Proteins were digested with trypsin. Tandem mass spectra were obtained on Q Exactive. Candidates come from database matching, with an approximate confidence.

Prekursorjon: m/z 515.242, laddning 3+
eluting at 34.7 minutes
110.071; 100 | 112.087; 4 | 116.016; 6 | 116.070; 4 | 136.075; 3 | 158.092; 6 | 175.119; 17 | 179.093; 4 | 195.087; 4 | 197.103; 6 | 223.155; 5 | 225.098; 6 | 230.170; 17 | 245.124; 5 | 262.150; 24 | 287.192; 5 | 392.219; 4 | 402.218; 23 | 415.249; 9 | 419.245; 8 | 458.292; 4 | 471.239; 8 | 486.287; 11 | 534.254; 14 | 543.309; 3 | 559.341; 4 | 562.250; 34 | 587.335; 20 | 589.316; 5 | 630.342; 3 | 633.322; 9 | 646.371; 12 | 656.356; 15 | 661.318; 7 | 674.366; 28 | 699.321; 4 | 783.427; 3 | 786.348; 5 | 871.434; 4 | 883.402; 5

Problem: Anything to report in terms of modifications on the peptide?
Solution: Yes. On the peptide: a TMT 6/10/11-plex tag on the N-terminus and carbamidomethylation on C3.

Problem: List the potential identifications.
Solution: (tmt)-GDC(cam)VPSHGQDSR (firm, 99%)

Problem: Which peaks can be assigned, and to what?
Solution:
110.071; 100 imm H | 112.087; 4 imm R-NH3 | 116.016; 6 n/a | 116.070; 4 n/a | 136.075; 3 n/a | 158.092; 6 y1-NH3 | 175.119; 17 y1 | 179.093; 4 n/a | 195.087; 4 int HG | 197.103; 6 int SH-CO | 223.155; 5 n/a | 225.098; 6 int SH | 230.170; 17 whole tag | 245.124; 5 y2-NH3 | 262.150; 24 y2 | 287.192; 5 b1 | 392.219; 4 n/a | 402.218; 23 b2 | 415.249; 9 n/a | 419.245; 8 n/a | 458.292; 4 n/a | 471.239; 8 n/a | 486.287; 11 n/a | 534.254; 14 a3 | 543.309; 3 n/a | 559.341; 4 n/a | 562.250; 34 b3 | 587.335; 20 n/a | 589.316; 5 n/a | 630.342; 3 n/a | 633.322; 9 a4 | 646.371; 12 n/a | 656.356; 15 n/a | 661.318; 7 b4 | 674.366; 28 n/a | 699.321; 4 y6 | 783.427; 3 n/a | 786.348; 5 y7 | 871.434; 4 n/a | 883.402; 5 y8

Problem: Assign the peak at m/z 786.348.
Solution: The ion y7 gives the peak at m/z 786.348; it corresponds to the last 7 residues (SHGQDSR), charge 1+.

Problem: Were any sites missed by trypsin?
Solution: No, none.